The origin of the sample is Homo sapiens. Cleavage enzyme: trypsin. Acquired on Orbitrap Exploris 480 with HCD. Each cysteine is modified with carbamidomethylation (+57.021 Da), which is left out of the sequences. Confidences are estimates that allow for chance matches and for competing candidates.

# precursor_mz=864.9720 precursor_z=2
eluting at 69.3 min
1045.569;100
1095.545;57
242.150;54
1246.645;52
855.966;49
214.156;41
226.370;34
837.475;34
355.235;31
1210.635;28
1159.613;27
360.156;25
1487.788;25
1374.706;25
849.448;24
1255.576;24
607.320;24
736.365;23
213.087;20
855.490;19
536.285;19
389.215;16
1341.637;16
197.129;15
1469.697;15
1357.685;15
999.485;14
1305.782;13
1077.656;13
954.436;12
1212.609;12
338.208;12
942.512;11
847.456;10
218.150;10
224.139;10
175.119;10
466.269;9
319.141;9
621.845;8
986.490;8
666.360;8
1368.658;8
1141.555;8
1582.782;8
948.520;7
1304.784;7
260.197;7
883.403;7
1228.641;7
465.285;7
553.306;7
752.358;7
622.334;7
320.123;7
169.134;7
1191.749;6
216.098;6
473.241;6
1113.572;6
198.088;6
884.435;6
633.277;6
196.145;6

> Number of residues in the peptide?
The peptide is 16 residues long.

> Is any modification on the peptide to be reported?
None to report.

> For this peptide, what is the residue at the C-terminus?
K = lysine.

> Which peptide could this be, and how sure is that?
1. QLLQSNPVLEAFGNAK (0.99)

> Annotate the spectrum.
y2 (218.15), y4 (389.22), y5 (536.29), y6 (607.32), y7 (736.37), y8 (849.45), y9 (948.52), y10 (1045.57), y11 (1159.61), y12 (1246.65), y13 (1374.71), y14 (1487.79), b2 (242.15), b3 (355.24), y12-H2O (1228.64), y13-NH3 (1357.69), b2-H2O (224.14), b3-NH3 (338.21), b4-H2O (465.29), b4-NH3 (466.27), b6-H2O (666.36), a2 (214.16), p-H2O^2 (855.97), internal PV-CO (169.13), internal PV (197.13), internal QS-H2O (198.09), internal QS (216.10), internal FGN (319.14)

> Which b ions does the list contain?
b2 and b3.

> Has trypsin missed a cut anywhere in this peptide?
No missed sites.

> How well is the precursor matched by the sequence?
Since the calculated m/z is 864.9676, the error works out to +5.1 ppm.

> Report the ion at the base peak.
That peak, m/z 1045.569, is y10: the last 10 residues (PVLEAFGNAK), charge 1+.